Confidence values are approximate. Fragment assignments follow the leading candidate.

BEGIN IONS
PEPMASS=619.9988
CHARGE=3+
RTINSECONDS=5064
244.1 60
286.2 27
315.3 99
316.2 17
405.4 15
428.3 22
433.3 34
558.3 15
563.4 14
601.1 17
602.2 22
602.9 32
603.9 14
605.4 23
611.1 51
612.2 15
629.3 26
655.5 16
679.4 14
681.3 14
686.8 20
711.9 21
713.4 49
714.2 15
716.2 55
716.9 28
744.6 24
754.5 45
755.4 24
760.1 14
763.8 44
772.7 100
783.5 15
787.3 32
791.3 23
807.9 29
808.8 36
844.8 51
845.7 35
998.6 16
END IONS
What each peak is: {"772.7": "b14^2", "315.3": "y3", "244.1": "y2", "716.2": "b13^2", "844.8": "y15^2", "713.4": "y13^2", "754.5": "y7", "433.3": "b4", "787.3": "y14^2", "807.9": "b15^2", "286.2": "b3", "755.4": "y7 iso1", "602.2": "b11^2", "428.3": "y4", "655.5": "y6", "558.3": "y10^2"}
Top hit: GLDFPDVTC(cam)VVNLIAPK - secure
Elemental formula: C84H136N20O25S; Error: +2.1 ppm; Explained intensity: 56%; Cleavages seen: 9 of 16; Protein: Probable eukaryotic initiation factor 4A (Tb11.01.0610, Q384E1); Position in protein: 434-450; Organism: Trypanosoma brucei; Order taken from the database: G1-L2, P5-V7, T8-V10, N12-L13, P16-K17

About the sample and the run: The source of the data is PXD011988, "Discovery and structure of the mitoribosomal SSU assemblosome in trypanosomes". Species of origin: Trypanosoma brucei brucei TREU927. Cleavage enzyme: trypsin. The instrument in this experiment was LTQ Orbitrap Elite. Fragment m/z values are accurate only to about 0.5.